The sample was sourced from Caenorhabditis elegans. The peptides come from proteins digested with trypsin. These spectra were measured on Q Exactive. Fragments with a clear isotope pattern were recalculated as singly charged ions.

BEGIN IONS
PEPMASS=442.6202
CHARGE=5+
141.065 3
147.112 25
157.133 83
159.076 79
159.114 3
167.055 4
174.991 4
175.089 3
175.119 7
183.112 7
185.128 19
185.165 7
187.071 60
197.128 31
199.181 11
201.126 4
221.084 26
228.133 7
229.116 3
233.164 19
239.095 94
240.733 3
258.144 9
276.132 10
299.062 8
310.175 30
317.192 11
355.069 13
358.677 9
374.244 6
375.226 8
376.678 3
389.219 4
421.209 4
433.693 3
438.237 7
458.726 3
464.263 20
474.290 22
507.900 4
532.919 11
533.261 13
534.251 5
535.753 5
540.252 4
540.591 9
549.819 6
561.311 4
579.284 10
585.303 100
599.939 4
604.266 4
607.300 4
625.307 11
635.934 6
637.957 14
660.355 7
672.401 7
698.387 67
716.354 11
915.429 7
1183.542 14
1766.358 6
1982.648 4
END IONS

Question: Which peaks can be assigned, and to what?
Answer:
| m/z | ion |
|---|---|
| 157.133 | a2 |
| 464.263 | y4 |
| 185.128 | b2 |
| 637.957 | y16+++ |
| 1183.542 | y10 |
| 317.192 | y3 |
| 716.354 | y6 |
| 532.919 | y13+++ |
| 579.284 | y5 |
| 358.677 | y6++ |
| 175.119 | y1 |
| 915.429 | y8 |
| 599.939 | y15+++ |

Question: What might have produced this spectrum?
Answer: ALLNNSHYLHMAQHDFAAR
ID confidence: 0.99

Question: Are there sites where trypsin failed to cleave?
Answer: It has none.

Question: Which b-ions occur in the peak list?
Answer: b2.